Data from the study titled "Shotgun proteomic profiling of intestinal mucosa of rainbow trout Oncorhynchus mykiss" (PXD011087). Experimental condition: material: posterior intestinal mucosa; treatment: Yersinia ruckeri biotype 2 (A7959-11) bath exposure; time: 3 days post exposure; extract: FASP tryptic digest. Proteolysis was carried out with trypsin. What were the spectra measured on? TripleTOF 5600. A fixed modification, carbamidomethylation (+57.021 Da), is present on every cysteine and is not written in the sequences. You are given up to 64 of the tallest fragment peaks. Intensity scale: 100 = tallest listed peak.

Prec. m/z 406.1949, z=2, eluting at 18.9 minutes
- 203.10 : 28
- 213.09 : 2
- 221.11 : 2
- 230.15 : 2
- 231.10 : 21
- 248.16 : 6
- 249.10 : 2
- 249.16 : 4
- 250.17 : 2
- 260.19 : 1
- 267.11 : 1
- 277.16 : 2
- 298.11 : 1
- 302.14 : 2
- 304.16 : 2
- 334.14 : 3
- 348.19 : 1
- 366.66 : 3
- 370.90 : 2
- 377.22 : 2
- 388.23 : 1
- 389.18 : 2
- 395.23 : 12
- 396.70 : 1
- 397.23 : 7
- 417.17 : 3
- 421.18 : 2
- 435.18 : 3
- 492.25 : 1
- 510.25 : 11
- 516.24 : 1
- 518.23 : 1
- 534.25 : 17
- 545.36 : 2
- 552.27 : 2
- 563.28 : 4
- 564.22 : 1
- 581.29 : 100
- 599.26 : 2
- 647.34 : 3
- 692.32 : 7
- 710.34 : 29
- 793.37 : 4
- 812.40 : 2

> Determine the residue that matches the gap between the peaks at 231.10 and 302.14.
Peak-to-peak difference 71.04; matches alanine (A), residue mass 71.04.

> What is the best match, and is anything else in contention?
1. TEADFTK (confidence 0.99)

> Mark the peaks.
581.29 -> y5, 710.34 -> y6, 203.10 -> a2, 231.10 -> b2, 395.23 -> y3, 510.25 -> y4, 692.32 -> y6-H2O, 248.16 -> y2, 563.28 -> y5-H2O, 435.18 -> int. ADFT, 213.09 -> b2-H2O, 302.14 -> b3, 230.15 -> y2-H2O, 377.22 -> y3-H2O, 564.22 -> b5

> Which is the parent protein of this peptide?
Protein disulfide-isomerase (A0A8C7S557), residues 137 to 143 (other genes whose proteins hold it: 10).

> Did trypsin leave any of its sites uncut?
Count: 0.

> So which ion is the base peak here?
The ion y5 gives the peak at m/z 581.29; it corresponds to the last 5 residues (ADFTK), charge 1+.